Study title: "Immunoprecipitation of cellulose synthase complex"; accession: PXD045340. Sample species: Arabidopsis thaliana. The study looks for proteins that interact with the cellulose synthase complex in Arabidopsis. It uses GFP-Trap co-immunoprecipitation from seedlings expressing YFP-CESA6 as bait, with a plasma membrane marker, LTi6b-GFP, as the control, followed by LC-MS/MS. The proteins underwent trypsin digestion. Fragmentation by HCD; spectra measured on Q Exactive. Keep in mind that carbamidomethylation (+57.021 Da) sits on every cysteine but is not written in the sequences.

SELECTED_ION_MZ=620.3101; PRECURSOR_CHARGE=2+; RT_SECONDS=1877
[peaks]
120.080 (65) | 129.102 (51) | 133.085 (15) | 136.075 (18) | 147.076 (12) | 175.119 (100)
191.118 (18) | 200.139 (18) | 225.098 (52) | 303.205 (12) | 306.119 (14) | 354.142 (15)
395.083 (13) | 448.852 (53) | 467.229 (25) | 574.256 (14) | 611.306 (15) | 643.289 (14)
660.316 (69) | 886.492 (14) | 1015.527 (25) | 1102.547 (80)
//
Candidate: HSELIPCLDR 50%; or HSEIIPCLDR 50%
The I/L forms fit the peaks equally well.
Fragment annotation, taking the likeliest candidate: 175.119: y_1; 660.316: y_5; 886.492: y_7; 1015.527: y_8; 1102.547: y_9; 225.098: b_2; 354.142: b_3; 467.229: b_4; 643.289: y_5-NH3; 611.306: prec-H2O²⁺